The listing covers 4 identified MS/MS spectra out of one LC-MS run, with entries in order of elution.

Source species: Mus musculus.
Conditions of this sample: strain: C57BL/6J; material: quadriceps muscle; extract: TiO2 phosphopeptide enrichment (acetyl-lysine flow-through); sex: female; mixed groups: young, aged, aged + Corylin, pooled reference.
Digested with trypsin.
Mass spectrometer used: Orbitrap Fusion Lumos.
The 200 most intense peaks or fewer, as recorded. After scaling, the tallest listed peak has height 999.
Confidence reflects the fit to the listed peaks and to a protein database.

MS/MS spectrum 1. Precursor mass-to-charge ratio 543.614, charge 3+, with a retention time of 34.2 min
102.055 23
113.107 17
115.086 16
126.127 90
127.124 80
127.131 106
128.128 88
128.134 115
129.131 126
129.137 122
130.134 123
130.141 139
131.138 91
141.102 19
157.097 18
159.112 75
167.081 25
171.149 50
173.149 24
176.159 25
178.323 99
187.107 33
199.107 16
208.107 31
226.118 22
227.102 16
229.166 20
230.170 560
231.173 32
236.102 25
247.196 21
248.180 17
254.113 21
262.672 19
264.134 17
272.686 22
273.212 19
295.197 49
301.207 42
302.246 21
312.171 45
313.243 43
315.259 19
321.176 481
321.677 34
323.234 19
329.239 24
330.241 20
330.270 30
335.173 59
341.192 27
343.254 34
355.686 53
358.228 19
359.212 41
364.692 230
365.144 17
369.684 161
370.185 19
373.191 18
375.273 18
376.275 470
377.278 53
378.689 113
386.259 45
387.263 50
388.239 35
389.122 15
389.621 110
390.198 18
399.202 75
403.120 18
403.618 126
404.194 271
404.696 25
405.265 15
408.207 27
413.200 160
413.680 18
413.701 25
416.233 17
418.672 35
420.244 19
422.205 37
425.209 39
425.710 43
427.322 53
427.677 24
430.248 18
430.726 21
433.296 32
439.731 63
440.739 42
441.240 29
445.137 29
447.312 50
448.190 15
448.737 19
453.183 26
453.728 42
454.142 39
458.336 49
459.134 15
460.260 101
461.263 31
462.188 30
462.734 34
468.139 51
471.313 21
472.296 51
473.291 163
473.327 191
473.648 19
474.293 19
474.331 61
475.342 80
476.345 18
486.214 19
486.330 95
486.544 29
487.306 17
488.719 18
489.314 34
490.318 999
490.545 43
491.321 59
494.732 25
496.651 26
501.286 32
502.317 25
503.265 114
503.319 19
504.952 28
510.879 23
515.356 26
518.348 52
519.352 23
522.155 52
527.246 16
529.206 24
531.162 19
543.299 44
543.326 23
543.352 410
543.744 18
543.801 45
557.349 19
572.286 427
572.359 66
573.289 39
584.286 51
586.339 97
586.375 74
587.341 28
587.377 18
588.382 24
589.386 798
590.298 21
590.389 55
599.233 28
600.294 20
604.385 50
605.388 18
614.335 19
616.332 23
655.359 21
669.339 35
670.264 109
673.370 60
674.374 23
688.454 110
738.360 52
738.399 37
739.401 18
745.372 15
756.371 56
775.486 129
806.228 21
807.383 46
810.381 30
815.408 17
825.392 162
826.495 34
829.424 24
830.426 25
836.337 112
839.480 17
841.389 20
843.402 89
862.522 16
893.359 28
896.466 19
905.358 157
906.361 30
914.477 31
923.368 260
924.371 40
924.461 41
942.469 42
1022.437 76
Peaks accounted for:
  126.13 reporter ion
  127.12 reporter ion
  127.13 reporter ion
  128.13 reporter ion
  128.13 reporter ion
  129.13 reporter ion
  129.14 reporter ion
  130.13 reporter ion
  130.14 reporter ion
  131.14 reporter ion
  159.11 internal SV-CO
  187.11 internal SV
  230.17 tag ion
  231.17 tag ion iso1
  273.21 a1
  295.20 y3^2+
  301.21 b1
  376.28 y1
  377.28 y1 iso1
  388.24 b2
  473.29 y2-NH3
  474.29 y2-NH3 iso1
  490.32 y2
  491.32 y2 iso1
  503.27 b3
  572.29 b4-H3PO4
  572.36 y3-NH3
  573.29 b4-H3PO4 iso1
  589.39 y3
  590.39 y3 iso1
  669.34 b5-H3PO4
  670.26 b4
  688.45 y4
  756.37 b6-H3PO4
  775.49 y5
  836.34 b6-H2O
  843.40 b7-H3PO4
  862.52 y6
  923.37 b7-H2O
  924.37 b7-H2O iso1
  942.47 b8-H3PO4
  1022.44 b8-H2O
Interpretation: [TMT6plex]-ASDS[Phospho]PSSVVNK[TMT6plex], 0.99
Calculated monoisotopic mass: 1627.8224 Da

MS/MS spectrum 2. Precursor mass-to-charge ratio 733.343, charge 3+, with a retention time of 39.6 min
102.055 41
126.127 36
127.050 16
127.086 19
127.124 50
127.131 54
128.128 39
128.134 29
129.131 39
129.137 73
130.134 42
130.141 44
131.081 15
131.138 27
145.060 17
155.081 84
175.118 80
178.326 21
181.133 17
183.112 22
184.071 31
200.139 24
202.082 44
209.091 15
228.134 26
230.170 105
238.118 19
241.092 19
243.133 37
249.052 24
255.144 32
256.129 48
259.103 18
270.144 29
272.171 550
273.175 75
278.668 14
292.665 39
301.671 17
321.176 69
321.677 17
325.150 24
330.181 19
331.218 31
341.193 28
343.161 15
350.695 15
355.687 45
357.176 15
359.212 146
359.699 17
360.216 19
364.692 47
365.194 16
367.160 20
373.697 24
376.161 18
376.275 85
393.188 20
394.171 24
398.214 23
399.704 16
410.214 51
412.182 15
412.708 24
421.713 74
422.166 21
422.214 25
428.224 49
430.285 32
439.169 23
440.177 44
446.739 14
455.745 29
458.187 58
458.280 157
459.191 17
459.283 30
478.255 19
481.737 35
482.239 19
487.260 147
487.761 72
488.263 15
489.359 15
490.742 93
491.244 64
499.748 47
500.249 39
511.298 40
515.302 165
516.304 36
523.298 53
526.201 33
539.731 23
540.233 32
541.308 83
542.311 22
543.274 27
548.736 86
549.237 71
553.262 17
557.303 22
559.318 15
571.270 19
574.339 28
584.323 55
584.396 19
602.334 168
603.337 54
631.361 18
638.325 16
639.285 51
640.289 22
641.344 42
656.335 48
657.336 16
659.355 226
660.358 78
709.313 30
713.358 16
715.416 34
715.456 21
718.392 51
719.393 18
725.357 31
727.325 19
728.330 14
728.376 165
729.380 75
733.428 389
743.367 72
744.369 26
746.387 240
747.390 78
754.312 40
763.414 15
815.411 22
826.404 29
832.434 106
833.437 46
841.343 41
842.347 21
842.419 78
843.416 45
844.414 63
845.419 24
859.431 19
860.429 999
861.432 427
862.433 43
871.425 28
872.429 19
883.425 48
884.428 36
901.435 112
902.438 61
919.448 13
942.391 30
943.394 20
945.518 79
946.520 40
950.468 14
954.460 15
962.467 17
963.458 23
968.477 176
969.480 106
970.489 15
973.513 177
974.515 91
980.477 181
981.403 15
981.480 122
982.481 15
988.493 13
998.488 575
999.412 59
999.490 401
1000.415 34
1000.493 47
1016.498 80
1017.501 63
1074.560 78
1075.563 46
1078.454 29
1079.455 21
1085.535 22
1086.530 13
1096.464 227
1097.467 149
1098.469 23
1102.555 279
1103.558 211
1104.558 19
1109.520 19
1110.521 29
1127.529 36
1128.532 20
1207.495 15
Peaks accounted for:
  102.06 imm E
  126.13 reporter ion
  127.05 internal GS-H2O
  127.09 internal PG-CO
  127.12 reporter ion
  127.13 reporter ion
  128.13 reporter ion
  128.13 reporter ion
  129.13 reporter ion
  129.14 reporter ion
  130.13 reporter ion
  130.14 reporter ion
  131.14 reporter ion
  145.06 internal GS
  155.08 internal PG
  175.12 y1
  184.07 internal SN-H2O
  200.14 internal NL-CO
  202.08 internal SN
  228.13 internal NL
  230.17 tag ion
  238.12 internal PGT-H2O
  241.09 internal GSN-H2O
  243.13 internal LE
  255.14 y2-NH3
  256.13 internal PGT
  259.10 internal GSN
  272.17 y2
  273.18 y2 iso1
  331.22 a1
  341.19 y3-H3PO4
  343.16 internal PGTS
  357.18 internal NLE
  359.21 b1
  360.22 b1 iso1
  428.22 y4-H3PO4
  430.29 a2
  439.17 y3
  458.19 internal PGTSD
  458.28 b2
  459.19 internal PGTSD iso1
  459.28 b2 iso1
  499.75 y10-H3PO4^2+
  500.25 y10-H3PO4^2+ iso1
  515.30 b3
  516.30 b3 iso1
  526.20 y4
  539.73 y10-H2O^2+
  541.31 y5-H3PO4
  542.31 y5-H3PO4 iso1
  548.74 y10^2+
  549.24 y10^2+ iso1
  571.27 internal PGTSDL
  574.34 a4
  584.32 b4-H2O
  602.33 b4
  603.34 b4 iso1
  631.36 a5
  639.29 y5
  640.29 y5 iso1
  641.34 b5-H2O
  656.34 y6-H3PO4
  657.34 y6-H3PO4 iso1
  659.36 b5
  660.36 b5 iso1
  718.39 a6
  719.39 a6 iso1
  728.38 b6-H2O
  729.38 b6-H2O iso1
  743.37 y7-H3PO4
  744.37 y7-H3PO4 iso1
  746.39 b6
  747.39 b6 iso1
  754.31 y6
  832.43 a7
  833.44 a7 iso1
  841.34 y7
  842.35 y7 iso1
  842.42 b7-H2O
  843.42 b7-H2O iso1
  844.41 y8-H3PO4
  845.42 y8-H3PO4 iso1
  860.43 b7
  861.43 b7 iso1
  862.43 b7 iso2
  871.43 y18-H3PO4^2+
  901.44 y9-H3PO4
  902.44 y9-H3PO4 iso1
  942.39 y8
  943.39 y8 iso1
  945.52 a8
  946.52 a8 iso1
  973.51 b8
  974.52 b8 iso1
  981.40 y9-H2O
  998.49 y10-H3PO4
  999.41 y9
  999.49 y10-H3PO4 iso1
  1000.42 y9 iso1
  1000.49 y10-H3PO4 iso2
  1074.56 a9
  1075.56 a9 iso1
  1078.45 y10-H2O
  1079.46 y10-H2O iso1
  1085.54 b9-NH3
  1086.53 b9-NH3 iso1
  1096.46 y10
  1097.47 y10 iso1
  1098.47 y10 iso2
  1102.56 b9
  1103.56 b9 iso1
  1104.56 b9 iso2
  1127.53 y11-H3PO4
  1128.53 y11-H3PO4 iso1
  1207.50 y11-H2O
Interpretation: [TMT6plex]-EVGSGSNLEPGTSDLSS[Phospho]PR, 0.99
Calculated monoisotopic mass: 2197.0103 Da

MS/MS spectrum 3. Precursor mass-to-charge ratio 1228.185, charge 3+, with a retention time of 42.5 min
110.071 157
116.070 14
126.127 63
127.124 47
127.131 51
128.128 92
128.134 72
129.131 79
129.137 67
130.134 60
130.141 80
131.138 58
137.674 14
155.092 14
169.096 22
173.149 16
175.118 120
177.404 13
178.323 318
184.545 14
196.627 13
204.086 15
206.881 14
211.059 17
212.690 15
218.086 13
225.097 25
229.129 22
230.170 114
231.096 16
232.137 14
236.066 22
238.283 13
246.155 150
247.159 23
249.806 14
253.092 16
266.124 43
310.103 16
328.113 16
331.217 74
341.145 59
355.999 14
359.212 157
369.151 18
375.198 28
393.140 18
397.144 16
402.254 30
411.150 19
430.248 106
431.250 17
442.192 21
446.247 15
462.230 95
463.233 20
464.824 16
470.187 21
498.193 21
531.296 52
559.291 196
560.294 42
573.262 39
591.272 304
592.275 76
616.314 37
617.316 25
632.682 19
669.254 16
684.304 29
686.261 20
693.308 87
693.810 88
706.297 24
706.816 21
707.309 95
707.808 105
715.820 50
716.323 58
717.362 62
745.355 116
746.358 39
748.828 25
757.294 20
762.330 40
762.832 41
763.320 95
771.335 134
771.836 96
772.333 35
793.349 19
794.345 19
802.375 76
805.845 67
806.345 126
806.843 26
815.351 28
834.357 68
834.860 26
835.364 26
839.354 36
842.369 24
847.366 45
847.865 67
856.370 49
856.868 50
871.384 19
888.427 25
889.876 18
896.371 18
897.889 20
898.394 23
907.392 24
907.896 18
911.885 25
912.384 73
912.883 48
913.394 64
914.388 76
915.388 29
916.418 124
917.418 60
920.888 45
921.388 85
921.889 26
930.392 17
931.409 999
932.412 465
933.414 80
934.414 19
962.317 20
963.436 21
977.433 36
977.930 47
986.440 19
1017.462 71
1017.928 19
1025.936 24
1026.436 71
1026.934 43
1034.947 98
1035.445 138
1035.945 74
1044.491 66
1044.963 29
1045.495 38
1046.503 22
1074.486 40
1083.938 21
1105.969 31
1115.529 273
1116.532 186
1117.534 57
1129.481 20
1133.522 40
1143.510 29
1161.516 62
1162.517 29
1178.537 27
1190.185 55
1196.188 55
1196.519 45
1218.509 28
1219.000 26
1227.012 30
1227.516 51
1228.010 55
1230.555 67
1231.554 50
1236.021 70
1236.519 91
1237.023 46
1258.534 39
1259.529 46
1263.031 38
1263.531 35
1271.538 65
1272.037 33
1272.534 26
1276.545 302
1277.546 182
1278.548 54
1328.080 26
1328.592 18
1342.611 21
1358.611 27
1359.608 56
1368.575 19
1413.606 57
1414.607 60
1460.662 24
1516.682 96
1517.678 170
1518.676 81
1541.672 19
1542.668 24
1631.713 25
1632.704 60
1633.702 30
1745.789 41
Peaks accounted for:
  110.07 imm H
  126.13 reporter ion
  127.12 reporter ion
  127.13 reporter ion
  128.13 reporter ion
  128.13 reporter ion
  129.13 reporter ion
  129.14 reporter ion
  130.13 reporter ion
  130.14 reporter ion
  131.14 reporter ion
  169.10 internal PA
  175.12 y1
  225.10 internal DH-CO
  229.13 y2-NH3
  230.17 tag ion
  231.10 internal TE
  246.16 y2
  247.16 y2 iso1
  253.09 internal DH
  266.12 internal HQ
  331.22 a1
  341.15 internal PAGD
  359.21 b1
  375.20 y3
  397.14 internal GSDH
  402.25 a2
  430.25 b2
  431.25 b2 iso1
  462.23 y4
  463.23 y4 iso1
  470.19 internal PAGDE
  531.30 a3
  559.29 b3
  560.29 b3 iso1
  573.26 y5-H2O
  591.27 y5
  592.28 y5 iso1
  616.31 b4
  617.32 b4 iso1
  706.30 y6
  707.31 b12^2+
  707.81 b12^2+ iso1
  717.36 a5
  745.36 b5
  746.36 b5 iso1
  762.33 b13-H2O^2+
  762.83 b13-H2O^2+ iso1
  763.32 y7
  771.34 b13^2+
  771.84 b13^2+ iso1
  772.33 b13^2+ iso2
  802.38 b6
  805.85 b14-H3PO4^2+
  806.35 b14-H3PO4^2+ iso1
  806.84 b14-H3PO4^2+ iso2
  834.36 y8
  835.36 y8 iso1
  856.37 b15-H3PO4^2+
  856.87 b15-H3PO4^2+ iso1
  888.43 a7
  914.39 y9-NH3
  915.39 y9-NH3 iso1
  916.42 b7
  917.42 b7 iso1
  920.89 b16-H3PO4^2+
  921.39 b16-H3PO4^2+ iso1
  921.89 b16-H3PO4^2+ iso2
  931.41 y9
  932.41 y9 iso1
  933.41 y9 iso2
  934.41 y9 iso3
  977.43 b17-H3PO4^2+
  977.93 b17-H3PO4^2+ iso1
  1017.46 b8
  1034.95 b18-H3PO4^2+
  1035.45 b18-H3PO4^2+ iso1
  1035.95 b18-H3PO4^2+ iso2
  1044.49 y10
  1045.50 y10 iso1
  1046.50 y10 iso2
  1074.49 b9
  1083.94 b18^2+
  1115.53 y11
  1116.53 y11 iso1
  1117.53 y11 iso2
  1133.52 a10
  1143.51 b10-H2O
  1161.52 b10
  1162.52 b10 iso1
  1230.56 y12
  1231.55 y12 iso1
  1258.53 b11-H2O
  1259.53 b11-NH3
  1276.55 b11
  1277.55 b11 iso1
  1278.55 b11 iso2
  1358.61 y13
  1413.61 b12
  1414.61 b12 iso1
  1516.68 y15
  1517.68 y15 iso1
  1518.68 y15 iso2
  1541.67 b13
  1542.67 b13 iso1
  1631.71 y16
Interpretation: [TMT6plex]-EAEGEGNTGSDHQS[Phospho]TELDGTQDAIPAGDESEAR, 0.90; else [TMT6plex]-EAEGEGNTGSDHQST[Phospho]ELDGTQDAIPAGDESEAR, 0.05
Positional isomers that this scan does not fully resolve.
Calculated monoisotopic mass: 3681.5390 Da

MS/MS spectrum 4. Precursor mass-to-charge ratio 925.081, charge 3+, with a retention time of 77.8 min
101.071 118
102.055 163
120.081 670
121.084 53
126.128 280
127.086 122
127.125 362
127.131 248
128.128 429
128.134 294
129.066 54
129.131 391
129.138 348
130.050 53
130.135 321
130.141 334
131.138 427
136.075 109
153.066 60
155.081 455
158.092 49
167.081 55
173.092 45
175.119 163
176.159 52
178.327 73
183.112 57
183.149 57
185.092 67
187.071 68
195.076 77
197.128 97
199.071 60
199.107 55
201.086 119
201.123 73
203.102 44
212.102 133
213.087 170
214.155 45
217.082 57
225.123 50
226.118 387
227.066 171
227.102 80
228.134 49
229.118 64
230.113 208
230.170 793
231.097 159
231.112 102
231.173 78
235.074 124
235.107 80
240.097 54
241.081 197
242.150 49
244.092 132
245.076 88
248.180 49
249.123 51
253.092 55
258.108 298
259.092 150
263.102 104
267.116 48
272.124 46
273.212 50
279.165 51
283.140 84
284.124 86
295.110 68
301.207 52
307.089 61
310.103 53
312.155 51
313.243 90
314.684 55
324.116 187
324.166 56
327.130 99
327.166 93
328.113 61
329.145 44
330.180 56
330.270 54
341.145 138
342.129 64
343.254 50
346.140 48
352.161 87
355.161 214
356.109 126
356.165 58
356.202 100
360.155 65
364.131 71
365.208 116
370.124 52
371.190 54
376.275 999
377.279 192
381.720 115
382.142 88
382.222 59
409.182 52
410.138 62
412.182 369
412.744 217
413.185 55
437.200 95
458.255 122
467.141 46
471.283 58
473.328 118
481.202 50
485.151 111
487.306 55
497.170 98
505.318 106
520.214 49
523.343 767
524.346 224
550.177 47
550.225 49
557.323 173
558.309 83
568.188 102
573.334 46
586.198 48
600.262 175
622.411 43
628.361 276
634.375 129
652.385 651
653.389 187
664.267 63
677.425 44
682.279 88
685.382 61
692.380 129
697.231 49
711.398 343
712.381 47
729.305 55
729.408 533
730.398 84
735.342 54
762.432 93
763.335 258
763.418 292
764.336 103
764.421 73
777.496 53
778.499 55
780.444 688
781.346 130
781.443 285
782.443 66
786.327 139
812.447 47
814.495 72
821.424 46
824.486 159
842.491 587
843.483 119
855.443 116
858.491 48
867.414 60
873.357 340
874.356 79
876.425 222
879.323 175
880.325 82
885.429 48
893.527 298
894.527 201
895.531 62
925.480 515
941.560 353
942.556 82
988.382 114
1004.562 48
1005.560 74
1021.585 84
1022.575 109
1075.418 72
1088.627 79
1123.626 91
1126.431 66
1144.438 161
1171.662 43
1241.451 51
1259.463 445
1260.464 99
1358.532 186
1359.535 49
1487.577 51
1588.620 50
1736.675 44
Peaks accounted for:
  101.07 imm Q
  102.06 imm E
  120.08 imm F
  121.08 imm F iso1
  126.13 reporter ion
  127.13 reporter ion
  127.13 reporter ion
  128.13 reporter ion
  128.13 reporter ion
  129.13 reporter ion
  129.14 reporter ion
  130.14 reporter ion
  130.14 reporter ion
  131.14 reporter ion
  136.08 imm Y
  158.09 y1-NH3
  175.12 y1
  230.17 tag ion
  231.17 tag ion iso1
  307.09 y2-NH3
  324.12 y2
  437.20 y3
  458.26 b2
  557.32 b3
  600.26 y4
  628.36 b4
  711.40 b5-H2O
  712.38 b5-NH3
  729.31 y5
  729.41 b5
  786.33 y6
  814.50 a6
  824.49 b6-H2O
  842.49 b6
  873.36 y7
  874.36 y7 iso1
  941.56 b7
  942.56 b7 iso1
  988.38 y8
  1075.42 y9
  1088.63 b8
  1144.44 y10-H3PO4
  1171.66 b9-H2O
  1259.46 y11-H3PO4
  1260.46 y11-H3PO4 iso1
  1358.53 y12-H3PO4
  1359.54 y12-H3PO4 iso1
Interpretation: [TMT6plex]-NNVATLVFTQVDS[Phospho]SDSGEYIC[Methylthio]R, 0.90; else [TMT6plex]-NNVATLVFTQVDSS[Phospho]DSGEYIC[Methylthio]R, 0.10
Positional isomers that this scan does not fully resolve.
Calculated monoisotopic mass: 2772.2339 Da